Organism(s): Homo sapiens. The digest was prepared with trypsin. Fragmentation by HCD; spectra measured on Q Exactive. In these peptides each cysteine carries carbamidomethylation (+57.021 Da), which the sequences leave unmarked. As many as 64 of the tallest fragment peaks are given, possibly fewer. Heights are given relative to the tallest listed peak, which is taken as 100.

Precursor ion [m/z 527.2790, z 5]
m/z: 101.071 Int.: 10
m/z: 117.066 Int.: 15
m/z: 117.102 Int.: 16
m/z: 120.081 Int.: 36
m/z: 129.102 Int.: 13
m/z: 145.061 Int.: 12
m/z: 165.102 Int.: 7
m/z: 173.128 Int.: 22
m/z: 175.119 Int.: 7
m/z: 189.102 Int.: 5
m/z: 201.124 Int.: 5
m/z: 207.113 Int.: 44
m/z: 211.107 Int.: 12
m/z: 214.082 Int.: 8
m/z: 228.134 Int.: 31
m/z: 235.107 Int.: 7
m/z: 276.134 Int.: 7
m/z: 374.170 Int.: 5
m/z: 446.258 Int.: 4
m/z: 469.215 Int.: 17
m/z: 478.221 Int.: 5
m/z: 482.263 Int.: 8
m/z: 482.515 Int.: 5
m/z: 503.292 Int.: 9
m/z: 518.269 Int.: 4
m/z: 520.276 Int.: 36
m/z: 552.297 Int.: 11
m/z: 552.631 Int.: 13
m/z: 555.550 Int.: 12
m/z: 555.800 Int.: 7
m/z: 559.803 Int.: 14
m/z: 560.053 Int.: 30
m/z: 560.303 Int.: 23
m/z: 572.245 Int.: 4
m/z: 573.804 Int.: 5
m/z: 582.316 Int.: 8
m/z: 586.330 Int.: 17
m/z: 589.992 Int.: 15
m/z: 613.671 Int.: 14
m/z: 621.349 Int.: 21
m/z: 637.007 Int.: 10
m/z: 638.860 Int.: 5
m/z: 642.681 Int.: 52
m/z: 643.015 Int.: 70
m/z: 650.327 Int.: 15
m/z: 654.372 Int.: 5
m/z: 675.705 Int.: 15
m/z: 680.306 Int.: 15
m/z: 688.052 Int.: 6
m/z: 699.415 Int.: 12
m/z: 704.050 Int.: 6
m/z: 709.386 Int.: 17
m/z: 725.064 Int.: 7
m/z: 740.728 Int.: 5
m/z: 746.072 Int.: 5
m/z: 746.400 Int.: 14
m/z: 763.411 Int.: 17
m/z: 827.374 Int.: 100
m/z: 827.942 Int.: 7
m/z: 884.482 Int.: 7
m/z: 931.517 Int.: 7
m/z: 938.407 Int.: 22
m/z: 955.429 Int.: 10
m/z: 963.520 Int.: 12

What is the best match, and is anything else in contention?
GSSFQTVSALHRENLNKLM[+15.9949]TNLR
How sure: 99%

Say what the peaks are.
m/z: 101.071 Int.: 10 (immonium Q)
m/z: 117.066 Int.: 15 (a2)
m/z: 117.102 Int.: 16 (unknown)
m/z: 120.081 Int.: 36 (immonium F)
m/z: 129.102 Int.: 13 (unknown)
m/z: 145.061 Int.: 12 (b2)
m/z: 165.102 Int.: 7 (unknown)
m/z: 173.128 Int.: 22 (unknown)
m/z: 175.119 Int.: 7 (y1)
m/z: 189.102 Int.: 5 (unknown)
m/z: 201.124 Int.: 5 (unknown)
m/z: 207.113 Int.: 44 (unknown)
m/z: 211.107 Int.: 12 (unknown)
m/z: 214.082 Int.: 8 (b3-H2O)
m/z: 228.134 Int.: 31 (unknown)
m/z: 235.107 Int.: 7 (unknown)
m/z: 276.134 Int.: 7 (unknown)
m/z: 374.170 Int.: 5 (unknown)
m/z: 446.258 Int.: 4 (y7++)
m/z: 469.215 Int.: 17 (unknown)
m/z: 478.221 Int.: 5 (unknown)
m/z: 482.263 Int.: 8 (unknown)
m/z: 482.515 Int.: 5 (unknown)
m/z: 503.292 Int.: 9 (y4)
m/z: 518.269 Int.: 4 (unknown)
m/z: 520.276 Int.: 36 (unknown)
m/z: 552.297 Int.: 11 (y13+++)
m/z: 552.631 Int.: 13 (y13+++ iso1)
m/z: 555.550 Int.: 12 (unknown)
m/z: 555.800 Int.: 7 (unknown)
m/z: 559.803 Int.: 14 (unknown)
m/z: 560.053 Int.: 30 (unknown)
m/z: 560.303 Int.: 23 (unknown)
m/z: 572.245 Int.: 4 (unknown)
m/z: 573.804 Int.: 5 (unknown)
m/z: 582.316 Int.: 8 (unknown)
m/z: 586.330 Int.: 17 (y5-CH4SO)
m/z: 589.992 Int.: 15 (y14+++)
m/z: 613.671 Int.: 14 (y15+++)
m/z: 621.349 Int.: 21 (unknown)
m/z: 637.007 Int.: 10 (unknown)
m/z: 638.860 Int.: 5 (unknown)
m/z: 642.681 Int.: 52 (y16+++)
m/z: 643.015 Int.: 70 (y16+++ iso1)
m/z: 650.327 Int.: 15 (y5)
m/z: 654.372 Int.: 5 (unknown)
m/z: 675.705 Int.: 15 (y17+++)
m/z: 680.306 Int.: 15 (unknown)
m/z: 688.052 Int.: 6 (unknown)
m/z: 699.415 Int.: 12 (y6-CH4SO)
m/z: 704.050 Int.: 6 (unknown)
m/z: 709.386 Int.: 17 (y18+++)
m/z: 725.064 Int.: 7 (unknown)
m/z: 740.728 Int.: 5 (unknown)
m/z: 746.072 Int.: 5 (unknown)
m/z: 746.400 Int.: 14 (unknown)
m/z: 763.411 Int.: 17 (y6)
m/z: 827.374 Int.: 100 (unknown)
m/z: 827.942 Int.: 7 (y13++)
m/z: 884.482 Int.: 7 (y14++)
m/z: 931.517 Int.: 7 (y16-CH4SO++)
m/z: 938.407 Int.: 22 (unknown)
m/z: 955.429 Int.: 10 (unknown)
m/z: 963.520 Int.: 12 (y16++)

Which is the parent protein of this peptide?
Myosin-6 (MYH6, P13533), residues 643 to 665; number of other genes with the same peptide: 1.

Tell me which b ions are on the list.
b2.

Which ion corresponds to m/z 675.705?
You are looking at y17+++ at m/z 675.705, which corresponds to the last 17 residues (VSALHRENLNKLMTNLR), charge 3+.

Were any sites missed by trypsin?
2, on the C-terminal side of R12 and K17.